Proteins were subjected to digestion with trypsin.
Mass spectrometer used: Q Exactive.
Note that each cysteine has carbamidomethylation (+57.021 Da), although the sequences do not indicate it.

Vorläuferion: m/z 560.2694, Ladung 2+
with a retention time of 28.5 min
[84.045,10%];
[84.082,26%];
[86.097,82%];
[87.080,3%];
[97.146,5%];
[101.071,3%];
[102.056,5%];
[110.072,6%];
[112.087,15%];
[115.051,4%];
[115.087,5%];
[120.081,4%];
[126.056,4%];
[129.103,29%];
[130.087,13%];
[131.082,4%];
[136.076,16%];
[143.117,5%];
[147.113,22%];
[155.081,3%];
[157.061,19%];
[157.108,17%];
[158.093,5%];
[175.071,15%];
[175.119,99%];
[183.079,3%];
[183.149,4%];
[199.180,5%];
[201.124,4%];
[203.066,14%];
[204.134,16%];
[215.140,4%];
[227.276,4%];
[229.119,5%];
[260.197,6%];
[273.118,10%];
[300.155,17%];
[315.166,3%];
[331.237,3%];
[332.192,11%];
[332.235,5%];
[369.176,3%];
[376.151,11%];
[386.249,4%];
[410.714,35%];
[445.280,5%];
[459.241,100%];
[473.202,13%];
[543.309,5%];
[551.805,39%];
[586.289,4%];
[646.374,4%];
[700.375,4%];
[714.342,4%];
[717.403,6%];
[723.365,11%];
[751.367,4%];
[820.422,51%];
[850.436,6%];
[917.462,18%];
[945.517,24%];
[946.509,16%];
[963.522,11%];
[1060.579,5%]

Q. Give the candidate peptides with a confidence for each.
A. SDPPYDIQGK
Probability: 99%

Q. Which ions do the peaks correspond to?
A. 84.045 = immonium Q-NH3, 84.082 = immonium K-NH3, 86.097 = immonium L/I, 101.071 = immonium Q, 129.103 = y1-H2O+, 130.087 = y1-NH3+, 136.076 = immonium Y, 147.113 = y1+, 175.071 = a2+, 201.124 = int(DI-CO), 203.066 = b2+, 204.134 = y2+, 229.119 = int(DI), 315.166 = y3-NH3+, 332.192 = y3+, 376.151 = int(PYD), 410.714 = y7++, 445.280 = y4+, 459.241 = y8++, 473.202 = int(DPPY), 586.289 = int(PPYDI), 714.342 = int(PPYDIQ), 723.365 = y6+, 820.422 = y7+, 917.462 = y8+

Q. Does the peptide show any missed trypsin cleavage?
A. Missed sites: 0.

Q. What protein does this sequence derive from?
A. Luciferase family protein (Pden_0220, A1AYJ0), residues 143 to 152.

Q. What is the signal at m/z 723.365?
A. The ion y6+ accounts for m/z 723.365: the last 6 residues (YDIQGK), charge 1+.